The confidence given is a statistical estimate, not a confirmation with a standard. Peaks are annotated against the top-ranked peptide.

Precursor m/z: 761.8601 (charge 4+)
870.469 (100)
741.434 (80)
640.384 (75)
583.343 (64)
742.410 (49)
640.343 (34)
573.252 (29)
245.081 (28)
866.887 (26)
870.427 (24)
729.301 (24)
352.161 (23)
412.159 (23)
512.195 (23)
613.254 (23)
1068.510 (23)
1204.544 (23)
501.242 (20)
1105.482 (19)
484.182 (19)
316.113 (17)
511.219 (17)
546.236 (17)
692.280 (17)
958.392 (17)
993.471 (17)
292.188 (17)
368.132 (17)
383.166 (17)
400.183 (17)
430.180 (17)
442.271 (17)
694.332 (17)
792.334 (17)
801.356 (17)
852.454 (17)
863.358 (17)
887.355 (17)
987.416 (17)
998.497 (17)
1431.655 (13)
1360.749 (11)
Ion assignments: 292.188 [y(5)++]; 640.384 [y(6)]; 741.434 [y(7)]; 870.469 [y(8)]; 245.081 [b(2)]; 316.113 [b(3)]; 866.887 [b(16)++]; 852.454 [y(8)-H2O]; 511.219 [b(5)-H2O]; 512.195 [b(5)-NH3]; 400.183 [internal DANV]
Likeliest peptide: EDANVFASAM[Oxidation]MHALEVLNSQETGPTLPR (0.30); EDANVFASAMM[Oxidation]HALEVLNSQETGPTLPR (0.30)
The fragments leave the site open.

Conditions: The sample under study is from Homo sapiens. Recorded for this sample: strain: 201B7 induced pluripotent stem cell line (passage 32); material: cell lysate tryptic digest. Proteins were subjected to digestion with trypsin. Measurements were performed with TripleTOF 5600 as the instrument.